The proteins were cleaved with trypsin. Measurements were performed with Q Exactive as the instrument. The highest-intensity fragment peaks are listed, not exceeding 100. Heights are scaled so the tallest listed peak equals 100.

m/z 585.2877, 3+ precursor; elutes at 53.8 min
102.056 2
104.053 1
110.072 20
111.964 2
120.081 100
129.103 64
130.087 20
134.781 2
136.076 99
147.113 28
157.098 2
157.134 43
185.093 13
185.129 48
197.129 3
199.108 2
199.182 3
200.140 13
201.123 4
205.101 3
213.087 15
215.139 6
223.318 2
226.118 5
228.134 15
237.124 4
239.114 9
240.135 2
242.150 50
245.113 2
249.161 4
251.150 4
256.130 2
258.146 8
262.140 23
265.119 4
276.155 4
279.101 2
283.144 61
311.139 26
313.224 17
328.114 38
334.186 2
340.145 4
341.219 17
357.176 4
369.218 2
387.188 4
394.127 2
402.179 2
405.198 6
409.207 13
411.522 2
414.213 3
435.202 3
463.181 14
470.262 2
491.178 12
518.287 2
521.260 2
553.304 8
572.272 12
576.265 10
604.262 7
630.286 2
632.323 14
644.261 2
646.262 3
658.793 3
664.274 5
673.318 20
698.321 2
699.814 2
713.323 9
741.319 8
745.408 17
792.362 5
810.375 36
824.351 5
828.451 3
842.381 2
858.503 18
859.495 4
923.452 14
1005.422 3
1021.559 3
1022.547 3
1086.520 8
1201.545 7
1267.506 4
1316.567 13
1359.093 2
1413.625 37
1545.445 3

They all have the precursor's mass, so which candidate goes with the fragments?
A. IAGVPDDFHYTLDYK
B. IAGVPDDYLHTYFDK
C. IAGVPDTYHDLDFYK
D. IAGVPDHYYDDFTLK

(B)

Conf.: very strong, 99%
Peak labels: 110.072 is immonium H, 120.081 is immonium F, 129.103 is y1-H2O+, 130.087 is y1-NH3+, 136.076 is immonium Y, 147.113 is y1+, 157.098 is int. GV, 157.134 is a2+, 185.093 is int. PD-CO, 185.129 is b2+, 197.129 is int. VP, 213.087 is int. PD, 228.134 is int. AGV, 237.124 is int. TY-CO, 239.114 is int. HT, 242.150 is b3+, 245.113 is y2-NH3+, 251.150 is int. LH, 262.140 is y2+, 265.119 is int. TY, 313.224 is a4+, 328.114 is int. PDD, 341.219 is b4+, 394.127 is int. DDY, 402.179 is int. HTY, 409.207 is y3+, 414.213 is int. YLH, 491.178 is int. PDDY, 553.304 is b6+, 572.272 is y4+, 604.262 is int. PDDYL, 658.793 is y10++, 673.318 is y5+, 698.321 is y11-H2O++, 741.319 is int. PDDYLH, 792.362 is y6-H2O+, 810.375 is y6+, 923.452 is y7+, 1086.520 is y8+, 1201.545 is y9+, 1316.567 is y10+, 1413.625 is y11+
Likely co-fragmented peptide: FYLINLEEK, 2+, precursor 584.82. Ions: 276.155 is y2+, 311.139 is b2+, 405.198 is y3+, 632.323 is y5+, 745.408 is y6+, 1021.559 is y8+